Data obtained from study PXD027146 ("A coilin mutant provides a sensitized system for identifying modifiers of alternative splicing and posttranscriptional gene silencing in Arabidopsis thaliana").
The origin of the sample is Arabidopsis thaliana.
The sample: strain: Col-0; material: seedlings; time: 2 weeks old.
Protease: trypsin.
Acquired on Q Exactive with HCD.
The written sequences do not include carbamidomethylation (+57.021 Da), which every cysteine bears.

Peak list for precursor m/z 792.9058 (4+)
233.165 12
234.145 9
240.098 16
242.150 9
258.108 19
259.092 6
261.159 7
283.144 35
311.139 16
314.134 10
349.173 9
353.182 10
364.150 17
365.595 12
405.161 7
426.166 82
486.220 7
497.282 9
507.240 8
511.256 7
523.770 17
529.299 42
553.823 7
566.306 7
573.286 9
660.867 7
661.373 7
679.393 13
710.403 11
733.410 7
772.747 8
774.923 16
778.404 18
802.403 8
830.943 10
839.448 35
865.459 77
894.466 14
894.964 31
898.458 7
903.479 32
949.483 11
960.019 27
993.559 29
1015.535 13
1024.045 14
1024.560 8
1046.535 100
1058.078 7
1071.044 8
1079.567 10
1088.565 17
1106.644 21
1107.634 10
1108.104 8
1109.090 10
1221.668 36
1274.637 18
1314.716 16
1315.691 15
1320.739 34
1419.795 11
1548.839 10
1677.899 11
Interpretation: SEFLAGDSFTLADLHHLPAIHYLLGTDSK
How sure: 0.90
Other contenders: n/a
Modified residues: none | Formula: C145H218N36O44 | Calculated monoisotopic mass: 3167.5928 Da | Bond coverage: 7 of 28 | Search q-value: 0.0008 | Order not fixed by the main ion series: S1-F3, L4-F9, T10-L17, P18-Y22, G25-T26, S28-K29
Identified fragments:
y2+ 234.145
y3+ 349.173
b3+ 364.150
y5+ 507.240
y7+ 733.410
y9-H2O+ 1015.535
y20++ 1108.104
y12+ 1314.716
Probably co-isolated: TTEQLQEEVVDLKGELFMLR, charge 3, m/z 793.41; its peaks: b5+ 573.286, y5+ 679.393, y7+ 865.459, y8+ 993.559, y9+ 1106.644, y10+ 1221.668, y11+ 1320.739, y12+ 1419.795, y13+ 1548.839, y14+ 1677.899